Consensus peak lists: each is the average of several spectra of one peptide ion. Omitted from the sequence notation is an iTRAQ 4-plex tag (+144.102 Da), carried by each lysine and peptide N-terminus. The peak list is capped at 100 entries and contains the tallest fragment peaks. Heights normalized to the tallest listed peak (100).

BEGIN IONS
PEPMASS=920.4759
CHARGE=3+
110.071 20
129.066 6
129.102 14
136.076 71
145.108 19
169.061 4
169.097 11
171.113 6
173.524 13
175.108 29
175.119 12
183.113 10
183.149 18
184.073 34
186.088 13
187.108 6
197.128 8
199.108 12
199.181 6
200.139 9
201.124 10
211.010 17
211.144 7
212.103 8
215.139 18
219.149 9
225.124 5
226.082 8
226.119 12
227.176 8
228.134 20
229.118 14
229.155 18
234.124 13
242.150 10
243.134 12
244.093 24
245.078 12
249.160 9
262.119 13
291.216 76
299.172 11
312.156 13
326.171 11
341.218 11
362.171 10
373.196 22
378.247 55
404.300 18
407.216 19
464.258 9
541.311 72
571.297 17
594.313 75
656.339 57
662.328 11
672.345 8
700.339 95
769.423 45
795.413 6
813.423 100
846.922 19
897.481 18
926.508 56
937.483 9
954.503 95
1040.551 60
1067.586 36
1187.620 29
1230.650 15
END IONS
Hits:
  NNPTELLNFVDQYLGQLDYSK (secure)
Calculated monoisotopic mass: 2758.4057 Da | Explained intensity: 72% | Taxon: Plasmodium falciparum | Residues whose order the peaks leave open: N1-N2, P3-T4, V10-Q12
Fragment matches: imm Y 136.076; intact tag 145.108; internal-LG 171.113; internal-GQ 186.088; internal-PT 199.108; internal-LL-CO 199.181; internal-LN-CO 200.139; internal-LD-CO 201.124; internal-NP 212.103; internal-EL-CO 215.139; internal-EL-H2O 225.124; internal-LL 227.176; internal-LN 228.134; internal-LD 229.118; internal-NF-CO 234.124; internal-QL 242.150; internal-EL 243.134; internal-DQ 244.093; internal-NF 262.119; y1 291.216; internal-LGQ 299.172; internal-LLN 341.218; internal-FVD 362.171; b2 373.196; y2 378.247; y3 541.311; b4 571.297; y4 656.339; a5 672.345; b5 700.339; y5 769.423; b6-H2O 795.413; b6 813.423; y6 897.481; b7 926.508; y7-NH3 937.483; y7 954.503; b8 1040.551; y8 1067.586; b9 1187.620; y9 1230.650

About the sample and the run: Sample: Plasmodium falciparum. Fragment ions were generated by HCD.